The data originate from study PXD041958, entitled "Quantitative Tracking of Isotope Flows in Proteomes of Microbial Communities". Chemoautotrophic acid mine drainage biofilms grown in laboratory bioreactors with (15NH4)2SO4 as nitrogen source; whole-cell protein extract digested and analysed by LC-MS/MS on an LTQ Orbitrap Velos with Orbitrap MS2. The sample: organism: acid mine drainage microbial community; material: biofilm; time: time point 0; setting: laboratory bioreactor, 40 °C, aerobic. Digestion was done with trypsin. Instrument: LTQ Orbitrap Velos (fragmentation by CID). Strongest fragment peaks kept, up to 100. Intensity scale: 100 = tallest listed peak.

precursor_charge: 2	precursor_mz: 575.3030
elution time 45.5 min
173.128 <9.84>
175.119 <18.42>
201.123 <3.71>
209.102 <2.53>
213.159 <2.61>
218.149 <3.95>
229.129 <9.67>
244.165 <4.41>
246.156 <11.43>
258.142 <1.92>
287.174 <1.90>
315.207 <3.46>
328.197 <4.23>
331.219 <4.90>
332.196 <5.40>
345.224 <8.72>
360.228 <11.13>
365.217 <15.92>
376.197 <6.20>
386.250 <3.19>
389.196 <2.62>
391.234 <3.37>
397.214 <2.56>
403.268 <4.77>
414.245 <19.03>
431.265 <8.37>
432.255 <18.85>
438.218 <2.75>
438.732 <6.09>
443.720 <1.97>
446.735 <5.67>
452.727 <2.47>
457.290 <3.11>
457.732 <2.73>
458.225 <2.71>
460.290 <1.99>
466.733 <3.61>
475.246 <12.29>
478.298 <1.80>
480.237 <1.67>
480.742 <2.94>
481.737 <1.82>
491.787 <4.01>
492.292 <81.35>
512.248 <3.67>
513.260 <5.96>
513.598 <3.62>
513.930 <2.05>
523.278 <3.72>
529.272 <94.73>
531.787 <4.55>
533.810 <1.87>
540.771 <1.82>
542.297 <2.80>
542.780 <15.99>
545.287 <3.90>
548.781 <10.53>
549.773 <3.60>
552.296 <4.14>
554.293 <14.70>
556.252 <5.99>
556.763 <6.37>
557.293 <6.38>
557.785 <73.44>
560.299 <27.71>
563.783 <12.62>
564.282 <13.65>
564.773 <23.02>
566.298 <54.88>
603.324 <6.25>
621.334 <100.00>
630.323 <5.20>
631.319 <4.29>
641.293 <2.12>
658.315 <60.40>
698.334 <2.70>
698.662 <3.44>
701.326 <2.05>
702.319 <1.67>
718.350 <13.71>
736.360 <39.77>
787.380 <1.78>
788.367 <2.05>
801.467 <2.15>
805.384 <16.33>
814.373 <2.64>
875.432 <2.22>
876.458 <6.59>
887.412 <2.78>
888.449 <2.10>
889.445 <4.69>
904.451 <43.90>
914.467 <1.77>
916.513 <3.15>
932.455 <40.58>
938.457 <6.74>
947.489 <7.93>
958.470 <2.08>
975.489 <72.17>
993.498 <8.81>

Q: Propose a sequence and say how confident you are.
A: SLGRDEFVAR 99%

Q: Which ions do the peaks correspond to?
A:
175.119	y1
246.156	y2
345.224	y3
492.292	y4
621.334	y5
736.360	y6
446.735	y7++
475.246	y8++
531.787	y9++
201.123	b2
258.142	b3
414.245	b4
529.272	b5
658.315	b6
805.384	b7
904.451	b8
452.727	b8++
975.489	b9
229.129	y2-NH3
328.197	y3-NH3
603.324	y5-H2O
718.350	y6-H2O
875.432	y7-NH3
438.218	y7-NH3++
932.455	y8-NH3
466.733	y8-NH3++
523.278	y9-NH3++
512.248	b5-NH3
641.293	b6-NH3
443.720	b8-H2O++
958.470	b9-NH3
173.128	a2
386.250	a4
630.323	a6
876.458	a8
947.489	a9
566.298	precursor-H2O++

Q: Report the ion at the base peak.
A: At m/z 621.334: y5, corresponding to the last 5 residues (EFVAR), charge 1+.